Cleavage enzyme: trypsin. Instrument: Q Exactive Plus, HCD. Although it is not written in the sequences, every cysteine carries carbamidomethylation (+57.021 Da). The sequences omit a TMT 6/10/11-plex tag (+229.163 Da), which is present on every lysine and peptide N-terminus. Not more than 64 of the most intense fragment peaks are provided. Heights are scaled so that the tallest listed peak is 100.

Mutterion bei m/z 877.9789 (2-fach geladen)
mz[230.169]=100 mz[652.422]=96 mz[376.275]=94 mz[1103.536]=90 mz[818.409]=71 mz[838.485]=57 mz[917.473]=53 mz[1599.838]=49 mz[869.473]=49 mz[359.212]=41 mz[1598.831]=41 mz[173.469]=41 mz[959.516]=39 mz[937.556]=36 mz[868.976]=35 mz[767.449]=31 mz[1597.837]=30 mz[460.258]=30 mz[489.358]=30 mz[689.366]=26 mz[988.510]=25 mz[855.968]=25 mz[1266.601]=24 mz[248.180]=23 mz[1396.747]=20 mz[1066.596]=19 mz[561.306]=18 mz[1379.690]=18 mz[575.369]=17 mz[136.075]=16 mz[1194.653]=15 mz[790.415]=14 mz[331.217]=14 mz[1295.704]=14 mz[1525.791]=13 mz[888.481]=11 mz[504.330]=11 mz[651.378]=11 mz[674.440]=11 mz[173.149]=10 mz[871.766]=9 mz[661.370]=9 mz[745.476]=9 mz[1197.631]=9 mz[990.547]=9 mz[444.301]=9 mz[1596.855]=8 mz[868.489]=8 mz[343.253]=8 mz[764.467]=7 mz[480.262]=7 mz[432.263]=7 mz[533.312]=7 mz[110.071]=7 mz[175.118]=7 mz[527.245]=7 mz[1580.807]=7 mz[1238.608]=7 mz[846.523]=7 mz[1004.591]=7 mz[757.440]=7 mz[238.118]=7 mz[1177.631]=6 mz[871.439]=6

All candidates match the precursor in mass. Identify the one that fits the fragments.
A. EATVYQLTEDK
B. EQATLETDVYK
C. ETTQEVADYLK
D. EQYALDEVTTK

Answer: C
Matched fragment ions of the b and y series: 4 for A, 4 for B, 20 for C and 4 for D.

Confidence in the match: 99%
Assigned peaks: 136.075 (Imm-Y), 230.169 (intact tag), 331.217 (a(1)+), 359.212 (b(1)+), 376.275 (y(1)+), 432.263 (a(2)+), 460.258 (b(2)+), 489.358 (y(2)+), 533.312 (a(3)+), 561.306 (b(3)+), 652.422 (y(3)+), 661.370 (a(4)+), 689.366 (b(4)+), 767.449 (y(4)+), 790.415 (a(5)+), 818.409 (b(5)+), 838.485 (y(5)+), 868.976 (precursor-H2O++), 869.473 (precursor-NH3++), 917.473 (b(6)+), 937.556 (y(6)+), 988.510 (b(7)+), 1066.596 (y(7)+), 1103.536 (b(8)+), 1177.631 (y(8)-NH3+), 1194.653 (y(8)+), 1238.608 (a(9)+), 1266.601 (b(9)+), 1295.704 (y(9)+), 1379.690 (b(10)+), 1396.747 (y(10)+)